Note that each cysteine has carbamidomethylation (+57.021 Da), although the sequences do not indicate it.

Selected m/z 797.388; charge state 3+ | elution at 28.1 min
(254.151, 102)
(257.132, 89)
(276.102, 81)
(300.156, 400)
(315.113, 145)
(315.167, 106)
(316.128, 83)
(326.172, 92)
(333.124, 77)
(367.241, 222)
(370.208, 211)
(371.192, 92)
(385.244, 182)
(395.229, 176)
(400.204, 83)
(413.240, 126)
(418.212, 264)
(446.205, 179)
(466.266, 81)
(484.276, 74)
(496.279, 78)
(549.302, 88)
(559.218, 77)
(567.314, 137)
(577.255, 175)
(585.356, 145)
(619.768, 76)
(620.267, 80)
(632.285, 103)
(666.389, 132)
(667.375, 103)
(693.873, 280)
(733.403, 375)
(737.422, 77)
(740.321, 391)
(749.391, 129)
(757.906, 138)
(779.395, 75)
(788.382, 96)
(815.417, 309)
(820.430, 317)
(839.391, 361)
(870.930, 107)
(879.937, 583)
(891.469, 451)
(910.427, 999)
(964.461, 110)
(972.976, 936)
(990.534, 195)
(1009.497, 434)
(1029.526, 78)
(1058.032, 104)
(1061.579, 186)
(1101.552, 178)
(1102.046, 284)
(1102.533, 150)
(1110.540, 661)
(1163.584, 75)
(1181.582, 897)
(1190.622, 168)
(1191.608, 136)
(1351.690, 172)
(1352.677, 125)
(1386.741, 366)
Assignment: GMSGLWEDQPVEAVASPEGFRK
Confidence: very high
Modified residues: none
Elemental formula: C105H160N28O34S
Intensity explained: 49%
Species: Myxococcus xanthus
Fragment annotation:
- y4²⁺, 254.151
- b3, 276.102
- b4-H2O, 315.113
- internal WE, 316.128
- internal PVE, 326.172
- b4, 333.124
- internal EAVA, 371.192
- a5, 418.212
- b5, 446.205
- internal PVEAV, 496.279
- internal WEDQ, 559.218
- internal PVEAVA, 567.314
- b6, 632.285
- y13²⁺, 693.873
- y6, 733.403
- y14-NH3²⁺, 749.391
- y14²⁺, 757.906
- y15²⁺, 815.417
- y7, 820.430
- y16-H2O²⁺, 870.930
- y16²⁺, 879.937
- y8, 891.469
- y17-NH3²⁺, 964.461
- y17²⁺, 972.976
- y9, 990.534
- y18²⁺, 1029.526
- y19²⁺, 1058.032
- y10, 1061.579
- y20²⁺, 1101.552
- y20²⁺ isotope, 1102.046
- y11, 1190.622
- y13, 1386.741
Apparently also in the isolation window: ELGIATVAVYSEADR, charge 2, m/z 797.41; its peaks: b3 300.156, b4 413.240, b5 484.276, y5 577.255, y6 740.321, y7 839.391, y8 910.427, y9 1009.497, y10 1110.540, y11 1181.582, y13 1351.690

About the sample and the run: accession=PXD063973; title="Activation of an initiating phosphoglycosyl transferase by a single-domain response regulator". The material is from Myxococcus xanthus DK 1622. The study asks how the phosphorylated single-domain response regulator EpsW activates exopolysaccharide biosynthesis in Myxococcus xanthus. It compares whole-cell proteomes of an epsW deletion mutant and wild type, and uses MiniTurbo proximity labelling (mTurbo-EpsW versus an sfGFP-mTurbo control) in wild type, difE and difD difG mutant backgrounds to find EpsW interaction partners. Recorded for this sample: strain: DK1622 background; material: cells. enzyme=trypsin. Note that the data were acquired on Orbitrap Exploris 480 with HCD fragmentation.